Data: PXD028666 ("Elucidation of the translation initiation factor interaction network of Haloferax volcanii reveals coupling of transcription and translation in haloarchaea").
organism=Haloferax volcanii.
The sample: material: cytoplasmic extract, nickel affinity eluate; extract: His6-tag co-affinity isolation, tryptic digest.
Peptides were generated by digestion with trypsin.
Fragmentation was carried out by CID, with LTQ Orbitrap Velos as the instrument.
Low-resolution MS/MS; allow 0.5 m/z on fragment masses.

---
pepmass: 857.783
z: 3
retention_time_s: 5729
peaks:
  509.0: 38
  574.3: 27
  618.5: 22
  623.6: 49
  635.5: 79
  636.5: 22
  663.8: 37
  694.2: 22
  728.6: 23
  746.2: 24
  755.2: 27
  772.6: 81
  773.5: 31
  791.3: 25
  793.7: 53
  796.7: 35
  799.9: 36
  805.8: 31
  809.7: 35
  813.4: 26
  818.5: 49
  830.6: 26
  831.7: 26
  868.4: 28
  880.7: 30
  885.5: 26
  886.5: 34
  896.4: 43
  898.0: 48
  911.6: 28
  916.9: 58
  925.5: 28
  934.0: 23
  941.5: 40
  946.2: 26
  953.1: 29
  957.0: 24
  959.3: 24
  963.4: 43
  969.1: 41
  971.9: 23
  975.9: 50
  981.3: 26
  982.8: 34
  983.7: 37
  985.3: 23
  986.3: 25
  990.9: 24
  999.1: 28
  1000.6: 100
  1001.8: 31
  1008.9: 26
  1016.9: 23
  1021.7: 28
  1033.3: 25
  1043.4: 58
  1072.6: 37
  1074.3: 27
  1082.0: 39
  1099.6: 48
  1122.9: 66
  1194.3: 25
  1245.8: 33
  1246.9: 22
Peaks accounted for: no assignments
Match: unknown
Measured neutral mass: 2570.327 Da